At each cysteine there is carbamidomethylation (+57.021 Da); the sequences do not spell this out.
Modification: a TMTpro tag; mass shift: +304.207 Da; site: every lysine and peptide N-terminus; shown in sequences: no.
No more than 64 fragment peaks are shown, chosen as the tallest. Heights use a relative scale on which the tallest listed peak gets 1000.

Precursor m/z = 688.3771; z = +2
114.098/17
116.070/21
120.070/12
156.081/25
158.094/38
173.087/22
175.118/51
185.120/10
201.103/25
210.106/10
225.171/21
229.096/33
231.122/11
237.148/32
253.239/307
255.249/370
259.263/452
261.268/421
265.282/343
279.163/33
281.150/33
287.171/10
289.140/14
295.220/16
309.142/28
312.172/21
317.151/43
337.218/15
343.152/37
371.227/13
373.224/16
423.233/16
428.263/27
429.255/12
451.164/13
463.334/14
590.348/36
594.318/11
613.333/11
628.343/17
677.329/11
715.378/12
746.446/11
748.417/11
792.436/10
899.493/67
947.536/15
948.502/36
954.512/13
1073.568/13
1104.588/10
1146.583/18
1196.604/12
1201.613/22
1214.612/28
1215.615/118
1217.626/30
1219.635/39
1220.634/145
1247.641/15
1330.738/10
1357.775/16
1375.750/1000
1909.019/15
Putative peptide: GDLASAEVGPR
How sure: good, 90%
Not ruled out: none in contention
Modifications: only the fixed ones | Formula: C52[13C]7H99N15[15N]2O20 | Theoretical neutral mass: 1374.7428 Da | Precursor error: -2.3 ppm | Intensity explained: 30% | Backbone bonds with an ion: 7 of 10 | Observed mass: 1374.740 Da | Order not shown by the fragments: G1-D2, A6-E7, V8-G9
Ion assignments: 158.094 y_1-NH3, 175.118 y_1, 428.263 y_4, 590.348 b_3, 628.343 y_6, 715.378 y_7, 748.417 b_5, 899.493 y_9, 948.502 b_7, 1104.588 b_9, 1375.750 p

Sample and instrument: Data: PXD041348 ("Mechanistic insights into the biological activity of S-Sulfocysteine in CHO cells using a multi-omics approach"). The sample material stems from Cricetulus griseus. Experimental condition: run type: fraction series; strain: CHO-K1 GS; material: cells; extract: tryptic peptides, high pH reversed-phase fraction; fraction: fraction 1. Protein digestion was performed with trypsin. The instrument used was timsTOF Pro.